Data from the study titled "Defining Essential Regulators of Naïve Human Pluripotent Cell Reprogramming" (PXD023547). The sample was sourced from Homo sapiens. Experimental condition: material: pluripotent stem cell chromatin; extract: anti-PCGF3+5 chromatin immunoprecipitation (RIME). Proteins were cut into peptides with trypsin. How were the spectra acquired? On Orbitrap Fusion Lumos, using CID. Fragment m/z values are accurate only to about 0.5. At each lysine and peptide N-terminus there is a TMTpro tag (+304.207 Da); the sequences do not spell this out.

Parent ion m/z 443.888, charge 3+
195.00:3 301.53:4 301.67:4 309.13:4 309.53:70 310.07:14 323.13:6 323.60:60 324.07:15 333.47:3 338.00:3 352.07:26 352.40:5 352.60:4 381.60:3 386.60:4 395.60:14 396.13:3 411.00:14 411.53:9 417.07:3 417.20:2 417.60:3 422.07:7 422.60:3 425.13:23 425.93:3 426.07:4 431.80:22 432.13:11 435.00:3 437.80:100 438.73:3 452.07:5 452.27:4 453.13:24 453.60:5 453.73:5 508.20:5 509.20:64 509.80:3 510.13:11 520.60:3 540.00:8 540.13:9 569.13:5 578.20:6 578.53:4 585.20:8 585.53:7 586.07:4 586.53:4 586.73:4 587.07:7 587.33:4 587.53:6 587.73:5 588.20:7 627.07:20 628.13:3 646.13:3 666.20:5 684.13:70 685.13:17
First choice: FGHGSDYSR
Assignment confidence: 0.99
Close rivals: n/a
Theoretical neutral mass: 1328.6434 Da
Matched intensity: 57%
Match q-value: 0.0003
Protein match: SAFB-like transcription modulator (SLTM, Q9NWH9)
Location: 755-763
Species: Homo sapiens
Precursor neutral mass: 1328.642 Da
Interpreted peaks: [(425.13, "y3"), (540.13, "y4"), (627.07, "y5"), (684.13, "y6"), (411.00, "y7++"), (452.27, "b1"), (509.20, "b2"), (323.60, "b3++"), (352.07, "b4++"), (395.60, "b5++"), (453.13, "b6++"), (578.20, "b8++"), (437.80, "prec-H2O+++"), (628.13, "y5 isotope"), (685.13, "y6 isotope")]